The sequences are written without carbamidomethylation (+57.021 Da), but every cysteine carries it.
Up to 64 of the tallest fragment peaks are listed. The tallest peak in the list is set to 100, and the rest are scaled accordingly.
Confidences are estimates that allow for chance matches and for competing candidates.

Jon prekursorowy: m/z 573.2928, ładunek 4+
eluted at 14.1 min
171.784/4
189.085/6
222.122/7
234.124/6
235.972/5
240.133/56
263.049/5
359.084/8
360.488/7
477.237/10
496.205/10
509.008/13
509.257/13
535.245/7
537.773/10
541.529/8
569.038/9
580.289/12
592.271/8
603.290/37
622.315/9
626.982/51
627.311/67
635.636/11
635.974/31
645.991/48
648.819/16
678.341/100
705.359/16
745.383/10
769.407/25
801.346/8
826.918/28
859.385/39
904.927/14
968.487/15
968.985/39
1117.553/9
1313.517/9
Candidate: EKPGPEDKLHEQCRPWRK (90%)
Modifications: only the fixed ones
Monoisotopic mass: 2289.1437 Da
Mass error: -0.7 ppm
Matched intensity: 60%
Protein match: Folate receptor alpha (FOLR1, P15328)
Marked peaks:
ion	m/z
y8++	580.289
y9++	648.819
y10++	705.359
y11++	769.407
y12++	826.918
y14+++	626.982
y15++	968.487
y15+++	645.991
y16+++	678.341
y16++++	509.008
b2-H2O+	240.133
precursor-NH3++++	569.038
y16++++ M+1	509.257
y14+++ M+1	627.311

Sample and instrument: The sample was obtained from Homo sapiens. Sample conditions: material: urine; method: MStern blot, Q Exactive, 75 min gradient, DDA. Enzyme: trypsin. Peptides were fragmented with HCD.